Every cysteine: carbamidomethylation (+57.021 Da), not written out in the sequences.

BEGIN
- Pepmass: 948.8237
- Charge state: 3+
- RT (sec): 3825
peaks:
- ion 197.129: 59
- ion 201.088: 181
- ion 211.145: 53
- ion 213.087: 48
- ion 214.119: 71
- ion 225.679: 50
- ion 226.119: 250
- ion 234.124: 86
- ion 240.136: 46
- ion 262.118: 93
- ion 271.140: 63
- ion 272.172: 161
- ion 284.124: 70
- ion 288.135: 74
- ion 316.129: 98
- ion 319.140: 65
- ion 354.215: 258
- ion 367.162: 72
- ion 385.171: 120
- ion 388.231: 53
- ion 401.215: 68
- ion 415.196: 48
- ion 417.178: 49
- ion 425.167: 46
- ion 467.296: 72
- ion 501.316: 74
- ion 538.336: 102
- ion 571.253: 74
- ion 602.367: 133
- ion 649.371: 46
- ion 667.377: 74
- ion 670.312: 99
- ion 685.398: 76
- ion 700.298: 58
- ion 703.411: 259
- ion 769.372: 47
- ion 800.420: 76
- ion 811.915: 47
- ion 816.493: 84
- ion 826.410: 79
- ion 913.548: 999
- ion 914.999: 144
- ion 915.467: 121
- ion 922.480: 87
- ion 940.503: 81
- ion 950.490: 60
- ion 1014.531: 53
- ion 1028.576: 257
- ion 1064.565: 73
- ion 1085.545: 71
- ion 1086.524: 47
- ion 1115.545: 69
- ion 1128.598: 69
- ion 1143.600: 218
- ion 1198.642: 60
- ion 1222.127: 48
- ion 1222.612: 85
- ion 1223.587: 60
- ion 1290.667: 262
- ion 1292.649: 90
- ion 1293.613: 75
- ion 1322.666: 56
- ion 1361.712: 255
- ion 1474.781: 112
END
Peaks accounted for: 201.088 b2 | 211.145 int PL | 213.087 int DP | 214.119 int NV | 226.119 int PQ | 284.124 b3-H2O | 288.135 int TW | 316.129 int WE | 354.215 int PQK | 385.171 b4-H2O | 388.231 y3 | 415.196 int WEV | 417.178 int TWE | 467.296 int PQKL | 501.316 y4 | 538.336 int PQKLA | 571.253 b5-H2O | 602.367 y5 | 685.398 y6-H2O | 700.298 b6-H2O | 703.411 y6 | 769.372 b14-NH3^2 | 816.493 y7 | 913.548 y8 | 1014.531 y18^2 | 1028.576 y9 | 1128.598 y20^2 | 1143.600 y10 | 1290.667 y11 | 1361.712 y12 | 1474.781 y13
Putative IDs: {"AETTWEVAEPQKLAFDDPLTTLNVR": "99%"}
Explained intensity: 65%
Cleavages seen: 14 of 24
Measured neutral mass: 2843.449 Da
Residues whose order the peaks leave open: A1-E2, T3-W5, E6-V7, A8-K12, N23-R25

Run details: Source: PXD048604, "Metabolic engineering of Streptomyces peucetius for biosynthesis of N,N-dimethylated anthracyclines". Sample source (organism): Streptomyces peucetius subsp. caesius. The sample was digested using trypsin. Instrument: Q Exactive HF, HCD.